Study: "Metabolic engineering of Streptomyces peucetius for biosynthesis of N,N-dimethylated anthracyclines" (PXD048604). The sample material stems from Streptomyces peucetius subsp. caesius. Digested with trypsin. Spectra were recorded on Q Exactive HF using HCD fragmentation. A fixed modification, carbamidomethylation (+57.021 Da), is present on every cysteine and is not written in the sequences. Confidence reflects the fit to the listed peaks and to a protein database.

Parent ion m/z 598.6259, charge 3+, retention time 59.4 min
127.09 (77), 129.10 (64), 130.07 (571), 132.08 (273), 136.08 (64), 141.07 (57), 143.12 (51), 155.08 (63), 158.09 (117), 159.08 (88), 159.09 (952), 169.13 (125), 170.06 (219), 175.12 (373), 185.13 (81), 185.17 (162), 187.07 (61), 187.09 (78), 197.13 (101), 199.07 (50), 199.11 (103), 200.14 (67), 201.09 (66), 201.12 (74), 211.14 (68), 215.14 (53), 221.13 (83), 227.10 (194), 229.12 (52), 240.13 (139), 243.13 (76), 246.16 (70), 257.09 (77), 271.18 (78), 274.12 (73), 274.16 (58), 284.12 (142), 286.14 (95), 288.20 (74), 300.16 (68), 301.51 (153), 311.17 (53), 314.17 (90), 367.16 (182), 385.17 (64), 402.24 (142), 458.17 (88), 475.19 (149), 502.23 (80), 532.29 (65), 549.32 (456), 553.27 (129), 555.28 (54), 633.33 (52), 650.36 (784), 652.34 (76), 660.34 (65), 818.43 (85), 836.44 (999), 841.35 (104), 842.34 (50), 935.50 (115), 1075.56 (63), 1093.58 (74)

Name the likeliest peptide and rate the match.
WSSNPEGTVWTFNLR
Certainty: 99%

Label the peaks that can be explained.
836.44 y6+ | 159.09 imm(W) | 650.36 y5+ | 549.32 y4+ | 175.12 y1+ | 227.10 internal PE | 475.19 b4+ | 402.24 y3+ | 284.12 internal PEG | 158.09 y1-NH3+ | 935.50 y7+ | 841.35 b8-H2O+ | 199.11 internal PE-CO | 159.08 internal GT | 458.17 b4-NH3+ | 818.43 y6-H2O+ | 271.18 y2-NH3+ | 201.12 internal TV | 288.20 y2+ | 1093.58 y9+ | 274.12 b2+ | 660.34 y11++ | 532.29 y4-NH3+ | 385.17 internal PEGT | 1075.56 y9-H2O+ | 187.07 internal EG | 141.07 internal GT-H2O | 633.33 y5-NH3+ | 842.34 b8-NH3+